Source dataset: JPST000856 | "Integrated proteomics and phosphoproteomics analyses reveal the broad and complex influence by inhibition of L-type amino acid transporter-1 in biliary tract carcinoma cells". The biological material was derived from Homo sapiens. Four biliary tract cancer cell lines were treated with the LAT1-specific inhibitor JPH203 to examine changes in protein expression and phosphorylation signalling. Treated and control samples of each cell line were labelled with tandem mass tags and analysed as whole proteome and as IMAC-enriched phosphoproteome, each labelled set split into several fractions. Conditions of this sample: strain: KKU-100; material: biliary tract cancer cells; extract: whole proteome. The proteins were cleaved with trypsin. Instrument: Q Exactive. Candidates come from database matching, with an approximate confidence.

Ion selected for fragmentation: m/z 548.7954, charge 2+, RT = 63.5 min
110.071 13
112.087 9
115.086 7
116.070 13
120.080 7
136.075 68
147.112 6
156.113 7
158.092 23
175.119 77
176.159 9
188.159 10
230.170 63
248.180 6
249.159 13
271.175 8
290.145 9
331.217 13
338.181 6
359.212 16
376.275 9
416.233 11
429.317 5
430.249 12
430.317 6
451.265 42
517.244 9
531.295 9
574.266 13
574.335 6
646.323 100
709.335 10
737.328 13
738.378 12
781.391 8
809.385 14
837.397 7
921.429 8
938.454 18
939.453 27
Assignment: (tmt)-EATDYLR, 0.99
Mods: a TMT 6/10/11-plex tag on the N-terminus
Formula: C45[13C]4H78N11[15N]O16
Precursor error: -0.1 ppm
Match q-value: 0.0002
Measured neutral mass: 1095.576 Da
Order taken from the database: none
Fragment matches: 175.119 -> y1 +R; 451.265 -> y3 +YL; 738.378 -> y6 +ATD; 359.212 -> b1 +(tmt)-E; 430.249 -> b2 +A; 531.295 -> b3 +T; 646.323 -> b4 +D; 809.385 -> b5 +Y; 158.092 -> y1-NH3; 271.175 -> y2-NH3; 331.217 -> a1; 781.391 -> a5; 112.087 -> imm(R-NH3); 136.075 -> imm(Y); 230.170 -> whole tag